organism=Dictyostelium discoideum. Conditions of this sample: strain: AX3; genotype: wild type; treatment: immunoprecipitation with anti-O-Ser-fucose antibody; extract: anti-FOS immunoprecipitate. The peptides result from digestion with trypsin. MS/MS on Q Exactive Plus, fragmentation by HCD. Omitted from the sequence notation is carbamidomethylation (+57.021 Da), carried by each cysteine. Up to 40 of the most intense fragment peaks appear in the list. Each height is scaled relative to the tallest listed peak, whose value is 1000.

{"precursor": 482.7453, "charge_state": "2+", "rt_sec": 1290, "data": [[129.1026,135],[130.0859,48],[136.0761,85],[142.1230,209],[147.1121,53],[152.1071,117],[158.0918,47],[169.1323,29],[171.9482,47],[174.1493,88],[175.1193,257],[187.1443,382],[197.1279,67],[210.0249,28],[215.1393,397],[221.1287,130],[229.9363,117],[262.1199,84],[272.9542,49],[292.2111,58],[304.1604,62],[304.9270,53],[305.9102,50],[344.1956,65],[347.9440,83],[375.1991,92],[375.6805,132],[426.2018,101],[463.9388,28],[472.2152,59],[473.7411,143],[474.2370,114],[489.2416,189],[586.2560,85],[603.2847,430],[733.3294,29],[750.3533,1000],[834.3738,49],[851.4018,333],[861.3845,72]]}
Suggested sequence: LTFNNAER
Confidence: confident, 99%
PTMs: none
Molecular formula: C41H65N13O14
Theoretical neutral mass: 963.4774 Da
Error: -1.4 ppm
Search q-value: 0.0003
Organism: Dictyostelium discoideum
Measured neutral mass: 963.476 Da
Stretches of unproven order: none
Peak assignments:
158.0918 y1-NH3
175.1193 y1
187.1443 a2
197.1279 b2-H2O
215.1393 b2
262.1199 internal FN
304.1604 y2
344.1956 b3-H2O
375.1991 y3
375.6805 y6^2
426.2018 y7^2
472.2152 y4-NH3
473.7411 p-H2O^2
474.2370 p-NH3^2
489.2416 y4
586.2560 y5-NH3
603.2847 y5
733.3294 y6-NH3
750.3533 y6
834.3738 y7-NH3
851.4018 y7